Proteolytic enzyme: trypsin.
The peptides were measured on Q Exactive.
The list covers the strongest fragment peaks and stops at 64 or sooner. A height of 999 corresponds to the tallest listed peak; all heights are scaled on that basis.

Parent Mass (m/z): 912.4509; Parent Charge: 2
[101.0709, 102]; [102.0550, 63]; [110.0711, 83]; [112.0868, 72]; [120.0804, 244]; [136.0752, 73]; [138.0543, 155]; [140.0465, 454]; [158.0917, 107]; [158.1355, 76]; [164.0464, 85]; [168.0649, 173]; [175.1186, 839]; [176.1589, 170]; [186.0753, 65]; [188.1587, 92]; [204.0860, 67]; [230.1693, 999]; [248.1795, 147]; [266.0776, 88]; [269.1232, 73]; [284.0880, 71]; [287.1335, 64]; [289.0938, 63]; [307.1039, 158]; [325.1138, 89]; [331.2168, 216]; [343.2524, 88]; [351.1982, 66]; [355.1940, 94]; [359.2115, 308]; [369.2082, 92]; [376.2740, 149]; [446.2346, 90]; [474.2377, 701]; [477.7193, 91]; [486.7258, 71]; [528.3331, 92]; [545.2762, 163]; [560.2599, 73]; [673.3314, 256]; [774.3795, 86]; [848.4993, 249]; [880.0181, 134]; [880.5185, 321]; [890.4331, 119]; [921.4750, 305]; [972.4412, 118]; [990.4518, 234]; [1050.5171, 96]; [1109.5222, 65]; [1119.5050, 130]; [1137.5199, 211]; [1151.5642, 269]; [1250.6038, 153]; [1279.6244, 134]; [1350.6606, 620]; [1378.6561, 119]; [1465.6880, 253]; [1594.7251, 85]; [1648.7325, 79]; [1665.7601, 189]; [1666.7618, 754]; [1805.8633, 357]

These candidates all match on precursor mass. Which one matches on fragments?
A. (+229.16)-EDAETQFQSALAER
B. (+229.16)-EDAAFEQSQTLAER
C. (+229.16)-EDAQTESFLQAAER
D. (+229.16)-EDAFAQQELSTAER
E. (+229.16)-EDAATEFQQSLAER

(+229.16)-EDAQTESFLQAAER, choice C. Number of matched b and y ions: 8 for A, 7 for B, 17 for C, 7 for D and 7 for E.

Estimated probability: 99%
Peak assignments: 175.12 = y1, 446.23 = y4, 921.48 = y8, 1050.52 = y9, 1151.56 = y10, 1279.62 = y11, 1350.66 = y12, 1465.69 = y13, 359.21 = b1, 474.24 = b2, 545.28 = b3, 673.33 = b4, 774.38 = b5, 990.45 = b7, 1137.52 = b8, 1250.60 = b9, 1378.66 = b10, 158.09 = y1-NH3, 287.13 = y2-NH3, 972.44 = b7-H2O, 1119.51 = b8-H2O, 331.22 = a1, 1109.52 = a8, 101.07 = imm(Q), 102.06 = imm(E), 112.09 = imm(R-NH3), 120.08 = imm(F), 230.17 = tag ion